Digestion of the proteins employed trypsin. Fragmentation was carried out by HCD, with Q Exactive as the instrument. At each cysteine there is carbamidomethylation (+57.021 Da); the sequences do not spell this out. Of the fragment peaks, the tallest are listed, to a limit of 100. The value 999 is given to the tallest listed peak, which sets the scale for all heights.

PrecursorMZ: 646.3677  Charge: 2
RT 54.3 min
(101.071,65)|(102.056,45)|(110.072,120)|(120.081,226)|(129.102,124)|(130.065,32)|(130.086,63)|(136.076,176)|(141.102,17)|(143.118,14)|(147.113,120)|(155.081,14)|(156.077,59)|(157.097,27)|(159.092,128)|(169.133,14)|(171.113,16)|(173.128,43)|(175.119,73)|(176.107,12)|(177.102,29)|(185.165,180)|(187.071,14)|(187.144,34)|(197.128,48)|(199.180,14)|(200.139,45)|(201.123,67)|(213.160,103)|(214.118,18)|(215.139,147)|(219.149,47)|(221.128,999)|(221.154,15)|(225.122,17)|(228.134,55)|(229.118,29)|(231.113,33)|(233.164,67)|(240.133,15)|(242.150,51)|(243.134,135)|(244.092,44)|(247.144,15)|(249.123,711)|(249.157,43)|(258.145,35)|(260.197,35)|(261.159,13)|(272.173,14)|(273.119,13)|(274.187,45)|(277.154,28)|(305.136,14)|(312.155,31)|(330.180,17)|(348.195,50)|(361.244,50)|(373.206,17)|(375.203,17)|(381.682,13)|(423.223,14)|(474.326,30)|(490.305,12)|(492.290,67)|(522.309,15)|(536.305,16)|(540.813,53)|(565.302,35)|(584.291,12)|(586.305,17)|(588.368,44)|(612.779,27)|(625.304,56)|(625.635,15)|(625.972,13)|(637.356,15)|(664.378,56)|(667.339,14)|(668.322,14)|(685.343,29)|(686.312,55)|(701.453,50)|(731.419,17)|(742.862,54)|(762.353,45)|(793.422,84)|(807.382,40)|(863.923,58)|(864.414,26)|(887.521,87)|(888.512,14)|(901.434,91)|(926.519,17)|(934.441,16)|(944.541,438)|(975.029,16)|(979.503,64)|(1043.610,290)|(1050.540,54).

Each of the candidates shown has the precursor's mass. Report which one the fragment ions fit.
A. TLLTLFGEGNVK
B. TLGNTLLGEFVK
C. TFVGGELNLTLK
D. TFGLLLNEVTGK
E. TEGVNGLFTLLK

C, namely TFVGGELNLTLK.

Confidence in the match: 99%
Explained peaks:
221.128: a2
249.123: b2
944.541: y9
1043.610: y10
120.081: imm(F)
215.139: int LT
243.134: int EL
129.102: y1-H2O
147.113: y1
887.521: y8
130.086: y1-NH3
228.134: int LN
348.195: b3
361.244: y3
701.453: y6
197.128: int LT-H2O
219.149: int FV-CO
102.056: imm(E)
200.139: int LN-CO
244.092: int GGE
588.368: y5
260.197: y2
187.144: int LT-CO
231.113: b2-H2O
474.326: y4
157.097: int VG
214.118: int VGG
330.180: b3-H2O
225.122: int EL-H2O
637.356: p-H2O 2+
522.309: y10 2+
247.144: int FV
187.071: int GE